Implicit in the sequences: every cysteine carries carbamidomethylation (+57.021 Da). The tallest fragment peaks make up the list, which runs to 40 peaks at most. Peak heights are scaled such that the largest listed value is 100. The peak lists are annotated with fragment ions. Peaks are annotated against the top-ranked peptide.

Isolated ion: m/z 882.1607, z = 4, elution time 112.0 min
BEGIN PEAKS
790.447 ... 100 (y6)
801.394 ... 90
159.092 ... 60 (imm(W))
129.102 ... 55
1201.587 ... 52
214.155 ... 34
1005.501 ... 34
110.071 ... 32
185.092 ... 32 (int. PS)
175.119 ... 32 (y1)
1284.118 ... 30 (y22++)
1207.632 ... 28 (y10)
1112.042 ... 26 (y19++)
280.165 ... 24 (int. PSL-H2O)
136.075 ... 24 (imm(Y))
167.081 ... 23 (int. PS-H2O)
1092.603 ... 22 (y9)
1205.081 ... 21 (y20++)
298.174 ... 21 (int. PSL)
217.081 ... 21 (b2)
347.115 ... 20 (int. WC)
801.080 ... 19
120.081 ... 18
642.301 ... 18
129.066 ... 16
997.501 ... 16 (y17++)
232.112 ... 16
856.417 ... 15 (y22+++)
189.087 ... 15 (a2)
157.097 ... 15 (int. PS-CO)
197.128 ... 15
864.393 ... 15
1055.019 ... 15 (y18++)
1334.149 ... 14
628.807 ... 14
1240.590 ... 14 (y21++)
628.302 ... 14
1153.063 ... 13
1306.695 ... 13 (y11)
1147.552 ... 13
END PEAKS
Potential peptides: {"TDPSLWCVSAWNDNGKEQMVDSSKPELLYR": "90%"}
Share of listed intensity explained: 55%
Cleavages seen: 12 of 29
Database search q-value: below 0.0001
Organism: Mus musculus
Precursor neutral mass: 3524.614 Da
Order not shown by the fragments: T1-D2, P3-V8, N14-M19, S22-K24, P25-Y29

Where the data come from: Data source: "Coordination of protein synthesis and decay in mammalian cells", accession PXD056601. The analysed material came from Mus musculus. Proteolysis was carried out with trypsin. Spectra were acquired by HCD fragmentation; the instrument was Orbitrap Exploris 480.